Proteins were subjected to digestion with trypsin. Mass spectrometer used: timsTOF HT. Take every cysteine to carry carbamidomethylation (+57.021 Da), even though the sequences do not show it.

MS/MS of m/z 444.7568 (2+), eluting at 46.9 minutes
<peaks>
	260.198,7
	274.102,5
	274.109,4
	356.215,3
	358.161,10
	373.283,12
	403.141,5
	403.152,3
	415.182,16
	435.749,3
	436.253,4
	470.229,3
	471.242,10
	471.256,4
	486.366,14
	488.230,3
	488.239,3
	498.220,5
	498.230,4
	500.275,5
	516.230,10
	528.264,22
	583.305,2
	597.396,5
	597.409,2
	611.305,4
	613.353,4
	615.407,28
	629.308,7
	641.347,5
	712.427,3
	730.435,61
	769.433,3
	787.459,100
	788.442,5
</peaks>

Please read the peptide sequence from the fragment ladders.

The precursor m/z of 444.7568 at charge 2+ translates to a neutral mass of 887.499 Da.

y ladder, read from the C-terminal end, beginning with water plus a proton (19.018):
y2 260.198: +241.180 = a gap consistent with K + L/I
y3 373.283: +113.085 = L/I
y4 486.366: +113.083 = L/I
y5 615.407: +129.041 = E
y6 730.435: +115.028 = D
y7 787.459: +57.024 = G
The last y ion falls 101.05 short of MH+, which corresponds to T

b ions, from the N-terminus, starting at a proton (1.007):
b 274.102: +273.095 = a gap consistent with C(+57.02) + L/I, or S + W
b 403.141: +129.039 = E
b 516.230: +113.089 = L/I
b 629.308: +113.078 = L/I
From the end of the b ladder to the whole peptide (MH+, less water): 241.19 = a gap consistent with K + L/I

What the steps support is TGDELL[241.180 Da]; they leave the rest open. Each L may be isoleucine.

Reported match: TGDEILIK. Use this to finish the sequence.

IK accounts for the 241.180 gap (calc. 241.179).
Whole peptide: calculated 887.496 Da, measured 887.499.

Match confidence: confident
Assigned peaks: y2 at 260.198; y3 at 373.283; y4 at 486.366; y5 at 615.407; y6 at 730.435; y7 at 787.459; b3 at 274.102; b4 at 403.141; b5 at 516.230; b6 at 629.308; y5-H2O at 597.396; y6-H2O at 712.427; y7-H2O at 769.433; b5-H2O at 498.220; b6-H2O at 611.305; a5 at 488.239; precursor-H2O(2+) at 435.749; DEI internal at 358.161; GDEI internal at 415.182; DEIL internal at 471.242